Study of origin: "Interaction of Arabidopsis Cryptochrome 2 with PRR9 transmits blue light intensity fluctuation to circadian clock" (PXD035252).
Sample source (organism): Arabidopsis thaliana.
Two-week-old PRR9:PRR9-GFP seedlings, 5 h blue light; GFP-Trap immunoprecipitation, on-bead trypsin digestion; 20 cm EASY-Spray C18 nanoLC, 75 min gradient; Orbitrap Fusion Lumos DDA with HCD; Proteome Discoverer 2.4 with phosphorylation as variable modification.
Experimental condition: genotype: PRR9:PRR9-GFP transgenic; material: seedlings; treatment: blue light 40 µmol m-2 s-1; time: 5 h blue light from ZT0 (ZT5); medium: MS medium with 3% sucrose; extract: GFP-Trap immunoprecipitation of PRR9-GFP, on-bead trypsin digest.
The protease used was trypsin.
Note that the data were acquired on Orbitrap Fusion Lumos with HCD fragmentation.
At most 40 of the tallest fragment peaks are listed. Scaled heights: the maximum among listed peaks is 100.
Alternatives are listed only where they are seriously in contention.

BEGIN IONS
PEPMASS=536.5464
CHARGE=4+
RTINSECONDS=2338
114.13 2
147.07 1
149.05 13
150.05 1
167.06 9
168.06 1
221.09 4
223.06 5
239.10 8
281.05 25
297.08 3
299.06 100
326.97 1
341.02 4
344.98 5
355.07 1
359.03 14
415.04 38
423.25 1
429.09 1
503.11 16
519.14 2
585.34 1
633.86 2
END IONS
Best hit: (cam)-NLHEALAAPAESSKPKPGIR (confidence 15%) / NLH(cam)EALAAPAESSKPKPGIR (confidence 10%)
These differ only in where the modification sits.
Fragment assignments, assuming the first:
y11++	585.34
y12++	633.86